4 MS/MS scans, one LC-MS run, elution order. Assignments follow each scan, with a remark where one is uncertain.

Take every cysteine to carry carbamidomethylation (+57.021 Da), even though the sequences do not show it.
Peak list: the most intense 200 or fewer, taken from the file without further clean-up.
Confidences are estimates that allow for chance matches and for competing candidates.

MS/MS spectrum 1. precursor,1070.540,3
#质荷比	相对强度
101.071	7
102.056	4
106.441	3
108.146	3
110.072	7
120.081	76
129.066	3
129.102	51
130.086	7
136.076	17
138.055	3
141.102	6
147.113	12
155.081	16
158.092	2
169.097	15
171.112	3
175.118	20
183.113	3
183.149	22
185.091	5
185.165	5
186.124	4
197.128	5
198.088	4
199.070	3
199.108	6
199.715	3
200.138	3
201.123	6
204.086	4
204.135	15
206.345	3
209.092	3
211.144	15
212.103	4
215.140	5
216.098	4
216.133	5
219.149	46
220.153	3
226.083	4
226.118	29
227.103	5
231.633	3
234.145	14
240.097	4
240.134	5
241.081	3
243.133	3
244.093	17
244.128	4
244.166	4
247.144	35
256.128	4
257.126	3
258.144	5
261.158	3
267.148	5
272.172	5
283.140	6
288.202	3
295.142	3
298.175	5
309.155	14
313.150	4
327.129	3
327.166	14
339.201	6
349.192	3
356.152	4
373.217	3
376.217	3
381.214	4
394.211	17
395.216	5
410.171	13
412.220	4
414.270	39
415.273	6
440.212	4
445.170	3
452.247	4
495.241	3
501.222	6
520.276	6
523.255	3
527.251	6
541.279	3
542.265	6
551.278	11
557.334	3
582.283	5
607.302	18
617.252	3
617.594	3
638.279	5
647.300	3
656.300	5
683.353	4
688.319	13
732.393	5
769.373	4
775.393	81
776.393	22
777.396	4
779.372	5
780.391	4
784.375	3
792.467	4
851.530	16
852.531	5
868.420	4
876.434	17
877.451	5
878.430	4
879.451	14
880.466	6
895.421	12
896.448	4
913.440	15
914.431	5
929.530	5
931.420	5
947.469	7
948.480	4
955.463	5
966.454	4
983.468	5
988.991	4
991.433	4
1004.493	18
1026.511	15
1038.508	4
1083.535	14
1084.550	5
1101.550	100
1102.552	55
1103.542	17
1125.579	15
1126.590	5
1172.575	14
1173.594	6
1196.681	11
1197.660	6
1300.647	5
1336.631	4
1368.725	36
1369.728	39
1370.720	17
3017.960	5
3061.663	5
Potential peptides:
1) FVFFDKELVKEPLSN(+0.98)DGAAPGATPASGSAASK, very high, 99%
PTMs: deamidation on N15
Bonds covered: 20 of 31
Organism: Homo sapiens
Precursor neutral mass: 3208.598 Da
Identified fragments: 101.071 [internal GA-CO], 102.056 [imm E], 120.081 [imm F], 129.066 [internal GA], 129.102 [y1-H2O], 130.086 [y1-NH3], 141.102 [internal AP-CO], 147.113 [y1], 155.081 [internal PG], 169.097 [internal AP], 171.112 [internal TP-CO], 183.113 [internal LS-H2O], 183.149 [internal PL-CO], 198.088 [internal ASG-H2O], 199.108 [internal TP], 201.123 [internal LS], 209.092 [internal EP-H2O], 211.144 [internal PL], 215.140 [internal EL-CO], 216.098 [internal ASG], 216.133 [y2-H2O], 219.149 [a2], 220.153 [a2 M+1], 226.118 [internal APG], 227.103 [internal EP], 234.145 [y2], 240.134 [internal AAP], 243.133 [internal EL], 244.093 [internal DGA], 244.128 [internal DK], 247.144 [b2], 256.128 [internal PAS], 258.144 [internal KE], 267.148 [internal FF-CO], 295.142 [internal FF], 298.175 [internal PLS], 313.150 [internal PASG], 327.166 [internal PGAT], 376.217 [y4], 394.211 [b3], 395.216 [b3 M+1], 410.171 [internal FFD], 520.276 [y6], 541.279 [b4], 542.265 [y13-H2O++], 551.278 [y13++], 607.302 [y7], 656.300 [b5], 683.353 [b11-NH3++], 775.393 [y9], 776.393 [y9 M+1], 777.396 [y9 M+2], 876.434 [y10], 895.421 [b7-H2O], 913.440 [b7], 914.431 [y21++], 947.469 [y11], 948.480 [y11 M+1], 955.463 [b16++], 1004.493 [y12], 1026.511 [b8], 1083.535 [y13-H2O], 1101.550 [y13], 1102.552 [y13 M+1], 1103.542 [b20++], 1125.579 [b9], 1126.590 [b9 M+1], 1172.575 [y14], 1300.647 [y16]

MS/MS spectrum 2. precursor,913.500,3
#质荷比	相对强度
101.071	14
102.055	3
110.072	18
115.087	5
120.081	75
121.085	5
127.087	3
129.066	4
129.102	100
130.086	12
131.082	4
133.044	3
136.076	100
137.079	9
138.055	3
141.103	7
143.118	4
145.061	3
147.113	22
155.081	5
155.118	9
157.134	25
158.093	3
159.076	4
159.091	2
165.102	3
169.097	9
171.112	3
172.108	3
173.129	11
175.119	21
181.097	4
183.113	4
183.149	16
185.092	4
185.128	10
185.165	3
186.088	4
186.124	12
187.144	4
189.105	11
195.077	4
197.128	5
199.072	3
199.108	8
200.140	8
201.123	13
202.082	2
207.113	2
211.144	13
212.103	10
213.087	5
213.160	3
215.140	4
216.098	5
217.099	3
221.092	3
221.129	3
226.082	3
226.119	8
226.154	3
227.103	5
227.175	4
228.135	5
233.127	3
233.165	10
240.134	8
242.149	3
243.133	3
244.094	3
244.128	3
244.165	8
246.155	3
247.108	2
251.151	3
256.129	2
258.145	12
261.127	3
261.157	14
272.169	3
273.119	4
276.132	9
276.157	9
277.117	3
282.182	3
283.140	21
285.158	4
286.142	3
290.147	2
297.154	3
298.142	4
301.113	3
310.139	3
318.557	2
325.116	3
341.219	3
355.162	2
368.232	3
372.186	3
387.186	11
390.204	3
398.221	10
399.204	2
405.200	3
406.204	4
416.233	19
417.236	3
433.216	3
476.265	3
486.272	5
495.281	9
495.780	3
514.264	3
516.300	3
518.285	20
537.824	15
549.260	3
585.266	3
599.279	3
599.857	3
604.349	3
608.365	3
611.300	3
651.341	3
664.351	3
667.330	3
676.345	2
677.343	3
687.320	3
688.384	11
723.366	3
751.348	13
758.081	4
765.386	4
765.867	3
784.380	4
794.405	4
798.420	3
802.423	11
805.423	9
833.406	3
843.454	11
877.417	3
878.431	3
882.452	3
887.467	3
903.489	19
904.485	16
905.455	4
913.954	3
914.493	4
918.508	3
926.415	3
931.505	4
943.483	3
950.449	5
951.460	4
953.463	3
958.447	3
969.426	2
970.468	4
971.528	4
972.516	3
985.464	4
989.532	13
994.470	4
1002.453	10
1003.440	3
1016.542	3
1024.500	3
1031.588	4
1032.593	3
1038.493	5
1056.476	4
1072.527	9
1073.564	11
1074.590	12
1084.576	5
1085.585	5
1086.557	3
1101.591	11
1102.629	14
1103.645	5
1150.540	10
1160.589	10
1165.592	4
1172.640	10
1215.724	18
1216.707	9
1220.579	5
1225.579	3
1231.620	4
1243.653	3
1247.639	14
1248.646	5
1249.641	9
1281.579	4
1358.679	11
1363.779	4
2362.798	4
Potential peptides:
1) AIKGPHLANSILFQSSGLTNGIIEEK via the M+1 peak, high, 85%
2) AIKGPHLANSILFQ(+0.98)SSGLTNGIIEEK, very low, 5%
Either deamidation, or the instrument picked a heavier isotope.
PTMs: none
Bonds covered: 16 of 25
Organism: Homo sapiens
Precursor neutral mass: 2737.478 Da (M+1 peak)
Identified fragments under the best match: 101.071 [imm Q], 102.055 [imm E], 110.072 [imm H], 120.081 [imm F], 121.085 [imm F M+1], 129.102 [y1-H2O], 130.086 [y1-NH3], 147.113 [y1], 157.134 [a2], 185.128 [b2], 258.145 [y2-H2O], 273.119 [internal ANS], 276.157 [y2], 285.158 [internal NGI], 387.186 [y3-H2O], 405.200 [y3], 486.272 [b10-H2O++], 495.281 [b10++], 495.780 [b10++ M+1], 518.285 [y4], 599.857 [b12-NH3++], 604.349 [b6], 608.365 [b12++], 688.384 [y6], 802.423 [y7], 903.489 [y8], 904.485 [y8 M+1], 918.508 [y17++], 971.528 [b10-H2O], 972.516 [b10-NH3], 1016.542 [y9], 1073.564 [y10], 1101.591 [b22-H2O++], 1102.629 [b11], 1215.724 [b12], 1247.639 [y12], 1248.646 [y12 M+1], 1358.679 [y13-NH3]

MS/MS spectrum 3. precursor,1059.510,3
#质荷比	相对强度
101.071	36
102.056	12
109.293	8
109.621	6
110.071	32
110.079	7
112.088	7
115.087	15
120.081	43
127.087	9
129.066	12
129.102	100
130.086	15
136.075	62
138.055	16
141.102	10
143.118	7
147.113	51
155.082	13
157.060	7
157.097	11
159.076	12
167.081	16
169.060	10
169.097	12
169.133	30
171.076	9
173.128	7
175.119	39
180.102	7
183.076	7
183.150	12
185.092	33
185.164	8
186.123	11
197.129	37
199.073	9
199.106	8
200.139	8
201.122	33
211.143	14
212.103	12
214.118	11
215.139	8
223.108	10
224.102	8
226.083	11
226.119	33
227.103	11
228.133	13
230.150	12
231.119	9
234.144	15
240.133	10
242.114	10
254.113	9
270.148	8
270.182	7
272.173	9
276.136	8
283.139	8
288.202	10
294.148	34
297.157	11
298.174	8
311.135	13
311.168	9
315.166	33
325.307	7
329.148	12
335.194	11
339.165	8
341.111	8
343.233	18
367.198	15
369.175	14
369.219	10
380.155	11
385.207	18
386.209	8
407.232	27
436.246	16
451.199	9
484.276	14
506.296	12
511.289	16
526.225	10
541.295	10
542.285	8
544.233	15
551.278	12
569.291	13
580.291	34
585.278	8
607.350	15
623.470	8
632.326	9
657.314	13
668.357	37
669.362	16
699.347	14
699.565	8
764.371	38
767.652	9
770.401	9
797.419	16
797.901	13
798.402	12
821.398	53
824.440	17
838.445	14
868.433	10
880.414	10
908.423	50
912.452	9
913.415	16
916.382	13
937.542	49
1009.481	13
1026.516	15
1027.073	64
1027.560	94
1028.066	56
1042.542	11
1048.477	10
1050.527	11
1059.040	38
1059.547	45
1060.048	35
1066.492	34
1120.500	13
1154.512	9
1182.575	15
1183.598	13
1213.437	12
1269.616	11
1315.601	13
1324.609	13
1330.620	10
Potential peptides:
1) VGLPSPSSLVPGSSSQLSGN(+0.98)GNSGTSGPSGSTTSK, moderate, 80%
2) VGLPSPSSLVPGSSSQ(+0.98)LSGNGNSGTSGPSGSTTSK, very low, 5%
Same sequence; the site is what is uncertain.
Organism: Homo sapiens
Precursor neutral mass: 3175.508 Da
Identified fragments under the best match: 101.071 [imm Q], 129.102 [a2], 130.086 [y1-NH3], 147.113 [y1], 157.097 [b2], 224.102 [internal PGS-H2O], 234.144 [y2], 242.114 [internal PGS], 270.182 [b3], 298.174 [internal LPS], 329.148 [internal PGSS], 335.194 [y3], 369.175 [internal PSPS], 385.207 [internal PSSL], 386.209 [internal PSSL M+1], 436.246 [y4], 484.276 [internal PSSLV], 544.233 [internal PGSSSQ], 569.291 [internal PSPSSL], 580.291 [y6], 764.371 [y8], 821.398 [y9], 908.423 [y10], 937.542 [b10], 1009.481 [y11], 1048.477 [y12-H2O], 1066.492 [y12], 1120.500 [y25++], 1324.609 [y15]

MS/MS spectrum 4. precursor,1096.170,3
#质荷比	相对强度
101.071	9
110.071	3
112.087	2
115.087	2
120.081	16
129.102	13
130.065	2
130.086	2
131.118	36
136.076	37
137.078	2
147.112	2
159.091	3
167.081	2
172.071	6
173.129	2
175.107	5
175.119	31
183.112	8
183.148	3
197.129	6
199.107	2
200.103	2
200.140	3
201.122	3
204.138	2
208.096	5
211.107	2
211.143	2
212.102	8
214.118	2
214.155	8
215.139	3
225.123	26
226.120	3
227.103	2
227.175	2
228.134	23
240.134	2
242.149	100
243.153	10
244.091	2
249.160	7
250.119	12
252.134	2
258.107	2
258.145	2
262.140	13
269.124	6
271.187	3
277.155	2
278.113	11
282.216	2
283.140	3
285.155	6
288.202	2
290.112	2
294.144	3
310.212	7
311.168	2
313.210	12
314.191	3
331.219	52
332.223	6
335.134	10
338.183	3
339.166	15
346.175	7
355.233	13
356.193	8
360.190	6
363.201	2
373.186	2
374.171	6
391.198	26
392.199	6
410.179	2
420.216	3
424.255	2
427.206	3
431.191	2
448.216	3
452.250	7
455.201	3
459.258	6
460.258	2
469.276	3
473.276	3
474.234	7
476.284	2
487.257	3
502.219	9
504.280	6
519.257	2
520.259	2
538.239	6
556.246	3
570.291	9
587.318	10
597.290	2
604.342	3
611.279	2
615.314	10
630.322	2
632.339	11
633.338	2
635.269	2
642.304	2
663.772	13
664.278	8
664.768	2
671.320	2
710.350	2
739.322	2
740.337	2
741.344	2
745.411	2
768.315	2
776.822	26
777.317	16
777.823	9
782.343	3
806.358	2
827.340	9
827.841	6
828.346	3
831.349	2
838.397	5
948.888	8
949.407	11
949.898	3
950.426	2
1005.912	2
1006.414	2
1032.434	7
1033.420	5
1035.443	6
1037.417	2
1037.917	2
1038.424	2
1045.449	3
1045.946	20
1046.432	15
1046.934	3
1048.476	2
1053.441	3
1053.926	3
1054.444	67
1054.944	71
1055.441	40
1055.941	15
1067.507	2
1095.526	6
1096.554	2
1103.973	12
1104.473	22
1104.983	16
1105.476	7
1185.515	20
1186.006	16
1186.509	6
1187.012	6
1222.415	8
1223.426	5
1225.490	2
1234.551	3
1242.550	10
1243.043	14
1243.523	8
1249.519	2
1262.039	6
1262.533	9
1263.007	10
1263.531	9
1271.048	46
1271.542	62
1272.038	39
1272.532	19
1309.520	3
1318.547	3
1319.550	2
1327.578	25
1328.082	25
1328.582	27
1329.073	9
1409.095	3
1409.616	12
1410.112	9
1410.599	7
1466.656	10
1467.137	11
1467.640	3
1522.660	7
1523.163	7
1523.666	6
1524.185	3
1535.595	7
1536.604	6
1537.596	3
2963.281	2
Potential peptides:
1) LQLNYLGNYVPNGWTPEGGCGFCNQDRR via the M+1 peak, high, 90%
PTMs: only the fixed ones
Bonds covered: 17 of 27
Organism: Homo sapiens
Precursor neutral mass: 3285.488 Da (M+1 peak)
Identified fragments: 101.071 [imm Q], 112.087 [imm R-NH3], 120.081 [imm F], 136.076 [imm Y], 137.078 [imm Y M+1], 159.091 [imm W], 172.071 [internal GN], 175.119 [y1], 197.129 [internal VP], 199.107 [internal TP], 200.140 [internal LN-CO], 212.102 [internal PN], 214.155 [a2], 225.123 [b2-NH3], 227.103 [internal PE], 228.134 [internal LN], 242.149 [b2], 243.153 [b2 M+1], 244.091 [internal QD], 249.160 [internal YL-CO], 250.119 [internal NY-CO], 269.124 [internal PNG], 277.155 [internal YL], 278.113 [internal NY], 285.155 [internal LGN], 313.210 [y2-H2O], 314.191 [y2-NH3], 331.219 [y2], 332.223 [y2 M+1], 335.134 [internal GNY], 355.233 [b3], 356.193 [internal QLN], 360.190 [internal YVP], 391.198 [internal LNY], 392.199 [internal LNY M+1], 448.216 [internal NYLG], 452.250 [b4-NH3], 455.201 [internal PNGW], 469.276 [b4], 474.234 [internal NYVP], 504.280 [internal LNYL], 519.257 [internal QLNY], 520.259 [internal QLNY M+1], 556.246 [internal PNGWT], 604.342 [a5], 615.314 [b5-NH3], 632.339 [b5], 633.338 [b5 M+1], 635.269 [y10++], 663.772 [y11++], 664.278 [y11++ M+1], 671.320 [y5-NH3], 745.411 [b6], 768.315 [y13-NH3++], 776.822 [y13++], 777.317 [y13++ M+1], 777.823 [y13++ M+2], 827.340 [y14++], 827.841 [y14++ M+1], 828.346 [y14++ M+2], 831.349 [y6-NH3], 948.888 [y16++], 1005.912 [y17++], 1006.414 [y17++ M+1], 1035.443 [y8-NH3], 1045.449 [y18-H2O++], 1045.946 [y18-NH3++], 1054.444 [y18++], 1054.944 [y18++ M+1], 1055.441 [y18++ M+2], 1055.941 [y18++ M+3], 1103.973 [y19++], 1104.473 [y19++ M+1], 1104.983 [y19++ M+2], 1105.476 [y19++ M+3], 1185.515 [y20++], 1242.550 [y21++], 1243.043 [y21++ M+1], 1262.039 [y22-H2O++], 1262.533 [y22-H2O++ M+1], 1271.048 [y22++], 1271.542 [y22++ M+1], 1272.038 [y22++ M+2], 1272.532 [y22++ M+3], 1309.520 [y11-NH3], 1327.578 [y23++], 1328.082 [y23++ M+1], 1328.582 [y23++ M+2], 1329.073 [y23++ M+3], 1409.095 [y24++], 1522.660 [y26++], 1523.163 [y26++ M+1], 1523.666 [y26++ M+2], 1535.595 [y13-NH3], 1536.604 [y13-NH3 M+1], 1537.596 [y13-NH3 M+2]

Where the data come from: The sample was prepared from Homo sapiens. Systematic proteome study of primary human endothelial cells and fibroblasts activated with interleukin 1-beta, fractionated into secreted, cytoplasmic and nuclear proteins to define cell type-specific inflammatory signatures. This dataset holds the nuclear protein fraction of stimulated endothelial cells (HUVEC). The sample: strain: HUVEC (primary human umbilical vein endothelial cells); material: endothelial cells; treatment: interleukin 1-beta; extract: nuclear protein fraction; method: label-free DDA, Q Exactive. Proteolytic enzyme: trypsin. Fragmentation = HCD.